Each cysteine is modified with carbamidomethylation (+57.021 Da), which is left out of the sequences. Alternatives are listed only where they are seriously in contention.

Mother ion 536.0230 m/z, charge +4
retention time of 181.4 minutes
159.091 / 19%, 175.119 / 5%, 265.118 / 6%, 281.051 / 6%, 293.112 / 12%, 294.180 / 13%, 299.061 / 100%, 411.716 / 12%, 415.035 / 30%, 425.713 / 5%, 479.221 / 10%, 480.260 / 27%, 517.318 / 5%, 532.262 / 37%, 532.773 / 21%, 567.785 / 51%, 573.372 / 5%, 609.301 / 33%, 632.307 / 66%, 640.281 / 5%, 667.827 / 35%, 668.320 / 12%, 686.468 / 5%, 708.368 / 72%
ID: TTYHHPLVGGAEAVVEWFK - 99%
PTMs: none
Chemical formula: C101H145N25O27
Monoisotopic mass: 2140.0742 Da
Bonds covered: 10 of 18
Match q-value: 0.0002
Protein match: Trans-aconitate methyltransferase (tam, Q88JV2)
Residues: 202-220
Organism: Pseudomonas putida
Residues whose order the peaks leave open: T1-H5, P6-L7, V8-G10, F18-K19
Peak identities:
159.091,Imm-W
265.118,internal-TY
294.180,y2
425.713,b7^2
480.260,y3
532.262,b10^2
567.785,b11^2
609.301,y4
632.307,b12^2
640.281,b5
667.827,b13^2
708.368,y5

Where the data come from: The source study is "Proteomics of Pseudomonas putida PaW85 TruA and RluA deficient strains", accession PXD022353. The biological material was derived from Pseudomonas putida KT2440. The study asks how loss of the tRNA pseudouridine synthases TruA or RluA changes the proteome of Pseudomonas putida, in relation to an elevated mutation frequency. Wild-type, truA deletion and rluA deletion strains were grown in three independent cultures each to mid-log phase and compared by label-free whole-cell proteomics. Recorded for this sample: strain: PaW85 (KT2440 isogenic); material: whole cells; genotype: wild type; medium: M9 glucose + casamino acids; time: mid-log phase. Proteins were proteolysed with trypsin. Instrument used: LTQ Orbitrap XL.